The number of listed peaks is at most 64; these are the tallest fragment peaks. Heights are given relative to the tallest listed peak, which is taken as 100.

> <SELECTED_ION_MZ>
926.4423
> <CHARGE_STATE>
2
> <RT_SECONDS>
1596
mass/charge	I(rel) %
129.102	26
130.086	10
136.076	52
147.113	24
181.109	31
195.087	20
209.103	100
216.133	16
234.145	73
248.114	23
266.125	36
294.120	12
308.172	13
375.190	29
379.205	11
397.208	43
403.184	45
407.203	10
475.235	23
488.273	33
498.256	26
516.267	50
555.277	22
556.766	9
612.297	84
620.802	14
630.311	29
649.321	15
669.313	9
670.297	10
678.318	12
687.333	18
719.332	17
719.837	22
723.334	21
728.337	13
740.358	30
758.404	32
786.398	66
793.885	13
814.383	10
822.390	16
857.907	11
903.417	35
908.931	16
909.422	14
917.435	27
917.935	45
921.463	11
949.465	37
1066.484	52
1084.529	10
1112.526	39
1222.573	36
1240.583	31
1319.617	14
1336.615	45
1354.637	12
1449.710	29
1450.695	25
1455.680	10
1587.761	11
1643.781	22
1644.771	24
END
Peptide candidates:
* HAGHLNGVYYQGGTYSK (confidence 99%)
Monoisotopic mass: 1850.8700 Da
Intensity explained: 90%
Backbone bonds with an ion: 16 of 16
Neutral mass: 1850.870 Da
Cleavage: one end was not made by the enzyme
Order not fixed by the main ion series: none
What each peak is: y1-H2O at 129.10; y1-NH3 at 130.09; immonium Y at 136.08; y1 at 147.11; a2 at 181.11; int. GH at 195.09; b2 at 209.10; y2-H2O at 216.13; y2 at 234.15; b3-H2O at 248.11; b3 at 266.13; int. GHL at 308.17; a4 at 375.19; y3 at 397.21; b4 at 403.18; b9++ at 475.24; a5 at 488.27; y4 at 498.26; b5 at 516.27; y5 at 555.28; b10++ at 556.77; y6 at 612.30; b11++ at 620.80; b6 at 630.31; b7 at 687.33; b14-H2O++ at 719.33; b14-H2O++ iso1 at 719.84; y7-NH3 at 723.33; b14++ at 728.34; y7 at 740.36; a8 at 758.40; b8 at 786.40; y14++ at 793.89; y15++ at 822.39; y16++ at 857.91; y8 at 903.42; precursor-H2O++ at 917.44; precursor-NH3++ at 917.94; a9 at 921.46; b9 at 949.47; y9 at 1066.48; a10 at 1084.53; b10 at 1112.53; y11 at 1222.57; b11 at 1240.58; y12 at 1336.62; b13 at 1354.64; y13 at 1449.71; b14 at 1455.68; y15 at 1643.78; y15 iso1 at 1644.77

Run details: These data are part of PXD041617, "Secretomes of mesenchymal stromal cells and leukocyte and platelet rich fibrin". Organism: Homo sapiens. Conditioned media (48 h supplement-free culture or L-PRF), 3 kDa ultrafiltration, BCA assay, 10 µg protein trypsin digested; 0.5 µg peptides on Ultimate 3000 nano-LC with Orbitrap Exploris 480, label-free quantitation. Sample conditions: material: L-PRF conditioned medium; extract: conditioned medium, 3 kDa ultrafiltration. Peptides were produced with trypsin as the protease. Which fragmentation method? HCD.